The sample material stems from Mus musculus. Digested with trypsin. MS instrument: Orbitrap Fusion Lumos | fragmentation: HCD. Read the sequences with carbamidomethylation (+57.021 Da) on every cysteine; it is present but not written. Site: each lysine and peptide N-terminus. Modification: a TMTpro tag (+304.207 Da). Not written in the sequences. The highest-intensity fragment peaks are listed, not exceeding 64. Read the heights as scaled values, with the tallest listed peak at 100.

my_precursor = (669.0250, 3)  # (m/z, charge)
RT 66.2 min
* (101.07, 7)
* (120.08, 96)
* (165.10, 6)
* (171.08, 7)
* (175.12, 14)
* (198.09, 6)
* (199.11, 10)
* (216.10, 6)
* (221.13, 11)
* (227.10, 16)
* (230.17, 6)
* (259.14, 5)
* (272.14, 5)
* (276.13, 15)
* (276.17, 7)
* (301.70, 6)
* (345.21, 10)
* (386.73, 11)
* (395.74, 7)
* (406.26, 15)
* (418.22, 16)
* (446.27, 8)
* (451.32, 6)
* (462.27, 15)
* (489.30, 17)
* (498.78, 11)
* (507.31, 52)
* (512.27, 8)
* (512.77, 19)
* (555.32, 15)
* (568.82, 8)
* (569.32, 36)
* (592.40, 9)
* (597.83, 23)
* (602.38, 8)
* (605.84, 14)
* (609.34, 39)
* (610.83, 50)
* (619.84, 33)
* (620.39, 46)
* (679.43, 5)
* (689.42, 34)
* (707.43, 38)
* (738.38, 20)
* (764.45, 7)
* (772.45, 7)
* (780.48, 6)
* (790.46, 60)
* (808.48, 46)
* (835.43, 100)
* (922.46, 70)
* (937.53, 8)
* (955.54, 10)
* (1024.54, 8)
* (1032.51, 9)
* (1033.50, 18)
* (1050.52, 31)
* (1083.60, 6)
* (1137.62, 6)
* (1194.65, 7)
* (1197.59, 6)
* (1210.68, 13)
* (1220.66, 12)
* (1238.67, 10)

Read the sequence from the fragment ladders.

The 3+ precursor ion, m/z 669.0250, has neutral mass 2004.053 Da.

With water plus a proton (19.018) as the starting point, the y ladder from the C-terminus reads:
y1 175.12: +156.10 = R
y2 276.17: +101.05 = T
y4 462.27: +186.10 = a gap, perhaps S + V
y5 609.34: +147.07 = F
y6 738.38: +129.04 = E
y7 835.43: +97.05 = P
y8 922.46: +87.03 = S
y9 1050.52: +128.06 = Q
y10 1197.59: +147.07 = F
What remains between the final y ion and the whole peptide (MH+)? 807.47 = a gap, left open

b series, reading in from the N-terminus, initial value a proton (1.007):
b1 406.26: +405.25 = T with the terminal +304.21
b2 507.31: +101.05 = T
b3 620.39: +113.08 = L/I
b4 707.43: +87.04 = S
b5 808.48: +101.05 = T
b6 955.54: +147.06 = F
b7 1083.60: +128.06 = Q

Putting the steps together: TTLSTFQSPEF(186.10 Da)TR. This is not a full sequence. Read L as L or I.

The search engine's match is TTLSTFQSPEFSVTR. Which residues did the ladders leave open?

186.10: SV, 186.100 by calculation
Peptide mass: 2004.049 Da (calculated).

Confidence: 0.99
Labelled peaks: 101.07 immonium Q; 120.08 immonium F; 175.12 y1; 198.09 int. QS-H2O; 199.11 int. PE-CO; 216.10 int. QS; 227.10 int. PE; 259.14 y2-NH3; 276.13 int. FQ; 276.17 y2; 406.26 b1; 418.22 y7 2+; 462.27 y4; 489.30 b2-H2O; 507.31 b2; 592.40 a3; 602.38 b3-H2O; 609.34 y5; 620.39 b3; 679.43 a4; 689.42 b4-H2O; 707.43 b4; 738.38 y6; 780.48 a5; 790.46 b5-H2O; 808.48 b5; 835.43 y7; 922.46 y8; 937.53 b6-H2O; 955.54 b6; 1032.51 y9-H2O; 1033.50 y9-NH3; 1050.52 y9; 1083.60 b7; 1197.59 y10